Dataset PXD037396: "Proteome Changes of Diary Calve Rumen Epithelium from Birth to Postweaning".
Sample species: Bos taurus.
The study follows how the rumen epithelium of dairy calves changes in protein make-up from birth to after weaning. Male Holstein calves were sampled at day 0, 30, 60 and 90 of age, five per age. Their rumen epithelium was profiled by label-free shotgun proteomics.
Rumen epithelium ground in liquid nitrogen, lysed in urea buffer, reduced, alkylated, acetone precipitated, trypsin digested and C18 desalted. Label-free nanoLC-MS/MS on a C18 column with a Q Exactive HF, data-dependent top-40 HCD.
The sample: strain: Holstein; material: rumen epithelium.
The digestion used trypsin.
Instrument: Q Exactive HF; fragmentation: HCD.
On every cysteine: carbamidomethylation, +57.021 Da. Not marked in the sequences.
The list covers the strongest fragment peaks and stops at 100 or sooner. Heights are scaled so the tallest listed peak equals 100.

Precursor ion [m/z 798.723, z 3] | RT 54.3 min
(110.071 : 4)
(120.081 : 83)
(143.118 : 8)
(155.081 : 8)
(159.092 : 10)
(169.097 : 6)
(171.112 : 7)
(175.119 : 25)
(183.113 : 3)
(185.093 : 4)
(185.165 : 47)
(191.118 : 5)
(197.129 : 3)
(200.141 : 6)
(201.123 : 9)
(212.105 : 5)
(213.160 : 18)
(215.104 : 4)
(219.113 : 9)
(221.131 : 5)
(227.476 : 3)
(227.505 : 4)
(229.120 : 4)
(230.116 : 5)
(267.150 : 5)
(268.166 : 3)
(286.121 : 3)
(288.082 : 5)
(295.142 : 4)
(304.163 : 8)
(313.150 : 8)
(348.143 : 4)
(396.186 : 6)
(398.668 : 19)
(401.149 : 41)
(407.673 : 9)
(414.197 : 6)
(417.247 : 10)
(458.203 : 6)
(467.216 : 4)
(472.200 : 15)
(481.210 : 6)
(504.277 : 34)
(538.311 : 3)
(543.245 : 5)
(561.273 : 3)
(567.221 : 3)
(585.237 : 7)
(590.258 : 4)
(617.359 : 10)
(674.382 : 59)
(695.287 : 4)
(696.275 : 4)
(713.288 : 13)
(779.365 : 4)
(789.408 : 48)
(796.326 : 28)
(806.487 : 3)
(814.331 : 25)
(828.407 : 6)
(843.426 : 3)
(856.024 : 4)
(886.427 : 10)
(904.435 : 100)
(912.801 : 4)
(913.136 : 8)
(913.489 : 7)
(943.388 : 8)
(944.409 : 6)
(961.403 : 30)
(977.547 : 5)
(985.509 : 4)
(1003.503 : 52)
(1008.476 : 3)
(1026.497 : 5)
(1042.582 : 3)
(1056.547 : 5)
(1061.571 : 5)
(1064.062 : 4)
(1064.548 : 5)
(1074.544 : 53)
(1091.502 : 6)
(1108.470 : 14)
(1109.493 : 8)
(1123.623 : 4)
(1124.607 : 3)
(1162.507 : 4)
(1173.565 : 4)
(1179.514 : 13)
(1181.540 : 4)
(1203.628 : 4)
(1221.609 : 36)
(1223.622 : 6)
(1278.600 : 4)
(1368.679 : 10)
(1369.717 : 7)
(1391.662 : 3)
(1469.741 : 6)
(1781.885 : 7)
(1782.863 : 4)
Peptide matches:
- LVPGMDPSQTFFAVDDGLSLER (0.99)
Modifications: none
Calculated monoisotopic mass: 2393.1573 Da
Explained intensity: 66%
Cleavages seen: 15 of 21
Source protein: Collagen alpha-1(VII) chain (COL7A1, A0AAA9TK71)
Organism: Bos taurus
Peak assignments: y1 (175.12) | y2 (304.16) | y3 (417.25) | y4 (504.28) | y5 (617.36) | y6 (674.38) | y7 (789.41) | y8 (904.44) | y9 (1003.50) | y10 (1074.54) | y11 (1221.61) | y12 (1368.68) | y13 (1469.74) | y16 (1781.89) | y20 2+ (1091.50) | b2 (213.16) | b10 (1026.50) | b11 (1173.57) | b13 (1391.66) | y8-H2O (886.43) | b8-H2O (779.37) | b10-H2O (1008.48) | a2 (185.17) | internal AV-CO (143.12) | internal PG (155.08) | internal AV (171.11) | internal LS-H2O (183.11) | internal PS (185.09) | internal FA-CO (191.12) | internal VP (197.13) | internal LS (201.12) | internal VD (215.10) | internal FA (219.11) | internal FF-CO (267.15) | internal PGM (286.12) | internal DDG (288.08) | internal FF (295.14) | internal PSQ (313.15) | internal PGMD (401.15) | internal PSQT (414.20) | internal PGMDPS (585.24) | F immonium (120.08)